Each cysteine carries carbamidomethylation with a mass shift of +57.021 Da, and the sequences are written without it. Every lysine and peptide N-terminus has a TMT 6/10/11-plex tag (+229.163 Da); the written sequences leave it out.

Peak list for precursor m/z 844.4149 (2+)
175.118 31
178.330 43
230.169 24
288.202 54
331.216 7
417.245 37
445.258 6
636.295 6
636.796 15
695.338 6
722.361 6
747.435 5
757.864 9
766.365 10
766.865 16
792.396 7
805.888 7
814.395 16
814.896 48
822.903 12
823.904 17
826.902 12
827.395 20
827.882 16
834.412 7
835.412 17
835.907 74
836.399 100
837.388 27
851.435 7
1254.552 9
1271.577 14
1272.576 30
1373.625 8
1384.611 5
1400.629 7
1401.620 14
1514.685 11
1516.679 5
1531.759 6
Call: TNYNDRYDEIR [very high]
Modifications: only the fixed ones
Chemical formula: C69[13C]4H111N20[15N]O25
Precursor error: -0.7 ppm
Explained intensity: 44%
Cleavages seen: 8 of 10
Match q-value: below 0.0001
Organism: Homo sapiens
Observed mass: 1686.815 Da
Peak identities:
175.118: y1
230.169: intact tag
288.202: y2
331.216: b1
417.245: y3
445.258: b2
636.295: b8++
695.338: y5
722.361: b4
834.412: y6-NH3
835.412: prec-H2O++
835.907: prec-NH3++
837.388: b5
851.435: y6
1254.552: b8-NH3
1271.577: b8
1400.629: b9

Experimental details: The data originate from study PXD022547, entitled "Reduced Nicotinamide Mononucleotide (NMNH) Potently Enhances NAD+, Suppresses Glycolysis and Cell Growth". Sample from Homo sapiens. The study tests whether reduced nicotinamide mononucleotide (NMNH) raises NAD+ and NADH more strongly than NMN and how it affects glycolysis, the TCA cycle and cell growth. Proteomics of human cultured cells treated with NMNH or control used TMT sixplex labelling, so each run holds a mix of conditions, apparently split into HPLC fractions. Proteolytic enzyme: trypsin. Instrument used: Orbitrap Fusion Lumos. Fragmentation used: HCD.